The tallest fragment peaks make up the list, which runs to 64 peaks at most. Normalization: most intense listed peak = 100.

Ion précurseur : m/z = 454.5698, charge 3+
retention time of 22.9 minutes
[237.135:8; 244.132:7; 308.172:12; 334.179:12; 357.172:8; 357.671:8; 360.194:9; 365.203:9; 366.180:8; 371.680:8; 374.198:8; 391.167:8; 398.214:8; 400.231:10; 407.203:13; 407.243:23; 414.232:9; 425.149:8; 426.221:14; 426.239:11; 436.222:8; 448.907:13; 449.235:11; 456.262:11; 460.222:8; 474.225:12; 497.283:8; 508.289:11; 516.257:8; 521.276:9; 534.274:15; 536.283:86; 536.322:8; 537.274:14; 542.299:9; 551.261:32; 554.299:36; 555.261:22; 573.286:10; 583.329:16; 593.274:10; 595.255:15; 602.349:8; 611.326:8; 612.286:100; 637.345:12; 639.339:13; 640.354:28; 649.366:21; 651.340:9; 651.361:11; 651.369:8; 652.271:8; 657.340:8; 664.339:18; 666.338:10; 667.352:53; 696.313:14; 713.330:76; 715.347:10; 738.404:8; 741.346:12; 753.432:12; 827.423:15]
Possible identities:
1. HVAVELTGENHR: firm
Calculated monoisotopic mass: 1360.6848 Da
Neutral mass: 1360.688 Da
Order not fixed by the main ion series: H1-V2, N10-R12
Fragment ions: 426.22 is y3 +NHR | 555.26 is y4 +E | 612.29 is y5 +G | 713.33 is y6 +T | 357.17 is y6++ | 237.14 is b2 +HV | 308.17 is b3 +A | 407.24 is b4 +V | 536.28 is b5 +E | 649.37 is b6 +L | 595.26 is y5-NH3 | 696.31 is y6-NH3 | 508.29 is a5

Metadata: The material is from Phocaeicola dorei CL02T00C15. Recorded for this sample: strain: CL02T00C15; medium: SAB+ broth. Proteins were subjected to digestion with trypsin. Measurements were performed with timsTOF Pro as the instrument.